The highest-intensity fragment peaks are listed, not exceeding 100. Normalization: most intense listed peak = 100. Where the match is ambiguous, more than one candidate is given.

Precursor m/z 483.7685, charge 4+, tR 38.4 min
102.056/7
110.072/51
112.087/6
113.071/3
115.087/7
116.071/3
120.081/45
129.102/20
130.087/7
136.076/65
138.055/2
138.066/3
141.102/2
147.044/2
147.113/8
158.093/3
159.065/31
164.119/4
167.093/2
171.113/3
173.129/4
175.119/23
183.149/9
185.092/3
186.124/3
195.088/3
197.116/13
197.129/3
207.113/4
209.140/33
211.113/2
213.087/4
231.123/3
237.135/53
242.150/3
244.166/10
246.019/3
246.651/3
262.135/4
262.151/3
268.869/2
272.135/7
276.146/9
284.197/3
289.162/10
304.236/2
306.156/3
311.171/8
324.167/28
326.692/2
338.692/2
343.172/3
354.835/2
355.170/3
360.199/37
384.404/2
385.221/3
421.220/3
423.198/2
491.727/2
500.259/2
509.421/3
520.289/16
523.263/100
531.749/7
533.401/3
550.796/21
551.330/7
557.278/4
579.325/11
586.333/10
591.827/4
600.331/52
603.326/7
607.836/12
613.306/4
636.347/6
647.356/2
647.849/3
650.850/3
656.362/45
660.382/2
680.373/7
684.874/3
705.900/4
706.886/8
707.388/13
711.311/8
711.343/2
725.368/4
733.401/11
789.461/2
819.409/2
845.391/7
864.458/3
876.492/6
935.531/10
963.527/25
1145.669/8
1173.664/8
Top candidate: HVSPVTPPREVPIYANR
Confidence: very high, 99%
PTMs: none | Precursor mass error: +3.7 ppm | Precursor neutral mass: 1931.045 Da
Assignments: 102.056 = imm. E, 110.072 = imm. H, 112.087 = imm. R-NH3, 136.076 = imm. Y, 158.093 = y1-NH3, 175.119 = y1, 185.092 = int(SP), 197.129 = int(PV), 209.140 = a2, 211.113 = b4++, 237.135 = b2, 262.135 = y4++, 272.135 = y2-NH3, 289.162 = y2, 306.156 = b3-H2O, 311.171 = b6++, 324.167 = b3, 343.172 = y3-NH3, 360.199 = y3, 385.221 = int(REV), 421.220 = b4, 520.289 = b5, 523.263 = y4, 550.796 = b10++, 579.325 = int(PPREV), 600.331 = b11++, 603.326 = b6-H2O, 607.836 = y10++, 636.347 = y5, 647.356 = y11-H2O++, 647.849 = y11-NH3++, 656.362 = y11++, 706.886 = y12++, 707.388 = y12++ isotope, 733.401 = y6

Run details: The sample derives from Homo sapiens. Conditions of this sample: strain: HEK293; material: cells; fraction: 05. Proteolytic enzyme: trypsin. Ion dissociation was performed by HCD.